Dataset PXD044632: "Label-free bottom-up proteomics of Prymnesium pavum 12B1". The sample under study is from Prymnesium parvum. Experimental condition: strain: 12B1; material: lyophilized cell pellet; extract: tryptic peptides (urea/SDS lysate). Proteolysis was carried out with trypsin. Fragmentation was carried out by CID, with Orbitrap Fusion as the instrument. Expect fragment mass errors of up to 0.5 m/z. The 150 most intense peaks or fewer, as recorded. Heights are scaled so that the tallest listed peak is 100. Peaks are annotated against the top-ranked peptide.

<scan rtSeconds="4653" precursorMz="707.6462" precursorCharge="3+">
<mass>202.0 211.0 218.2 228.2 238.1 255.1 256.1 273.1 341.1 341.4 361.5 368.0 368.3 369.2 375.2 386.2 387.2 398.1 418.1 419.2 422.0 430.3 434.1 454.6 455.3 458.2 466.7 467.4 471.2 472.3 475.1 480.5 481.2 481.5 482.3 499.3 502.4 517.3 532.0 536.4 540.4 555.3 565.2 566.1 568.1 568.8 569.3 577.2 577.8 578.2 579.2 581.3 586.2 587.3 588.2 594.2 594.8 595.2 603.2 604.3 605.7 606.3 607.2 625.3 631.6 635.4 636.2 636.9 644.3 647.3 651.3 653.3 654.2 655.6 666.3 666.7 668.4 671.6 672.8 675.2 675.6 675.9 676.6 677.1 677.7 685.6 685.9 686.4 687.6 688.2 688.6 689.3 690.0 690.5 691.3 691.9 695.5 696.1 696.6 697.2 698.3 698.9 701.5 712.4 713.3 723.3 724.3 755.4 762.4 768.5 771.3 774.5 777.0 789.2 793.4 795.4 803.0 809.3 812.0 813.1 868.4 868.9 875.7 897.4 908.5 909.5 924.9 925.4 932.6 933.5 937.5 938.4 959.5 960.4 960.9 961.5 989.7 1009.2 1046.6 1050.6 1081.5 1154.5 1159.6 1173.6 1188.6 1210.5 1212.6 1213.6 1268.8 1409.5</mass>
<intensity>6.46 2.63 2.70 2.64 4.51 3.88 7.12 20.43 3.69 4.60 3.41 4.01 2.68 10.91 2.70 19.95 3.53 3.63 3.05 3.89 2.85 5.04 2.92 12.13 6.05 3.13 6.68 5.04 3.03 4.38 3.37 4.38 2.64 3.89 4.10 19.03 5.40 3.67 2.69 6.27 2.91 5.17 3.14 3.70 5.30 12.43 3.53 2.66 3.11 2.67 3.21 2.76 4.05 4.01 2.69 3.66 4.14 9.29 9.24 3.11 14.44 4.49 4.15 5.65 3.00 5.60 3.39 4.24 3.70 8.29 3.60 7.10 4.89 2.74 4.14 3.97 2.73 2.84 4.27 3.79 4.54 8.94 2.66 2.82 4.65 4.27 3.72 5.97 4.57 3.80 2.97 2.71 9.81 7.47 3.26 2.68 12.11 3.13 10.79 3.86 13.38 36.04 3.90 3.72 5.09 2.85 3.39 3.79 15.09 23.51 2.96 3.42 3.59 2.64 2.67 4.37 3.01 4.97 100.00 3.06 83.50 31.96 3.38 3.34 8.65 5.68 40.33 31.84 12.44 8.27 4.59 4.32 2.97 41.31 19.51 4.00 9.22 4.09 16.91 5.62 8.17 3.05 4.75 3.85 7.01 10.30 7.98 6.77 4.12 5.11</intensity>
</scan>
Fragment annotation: 202.0 b2, 273.1 b3, 369.2 b4-NH3, 386.2 b4, 387.2 b4 iso1, 499.3 b5, 565.2 y4, 595.2 b11(2+), 603.2 y9(2+), 768.5 y12(2+), 795.4 y6, 812.0 y13(2+), 868.4 y14(2+), 924.9 y15(2+), 932.6 y7, 933.5 y7 iso1, 960.4 y16(2+)
Possible sequences:
1. NSALISC(cam)GLWSHTEEEC(cam)K [99%]
Molecular formula: C88H137N25O32S2; Calculated monoisotopic mass: 2119.9303 Da; Mass error: -6.4 ppm; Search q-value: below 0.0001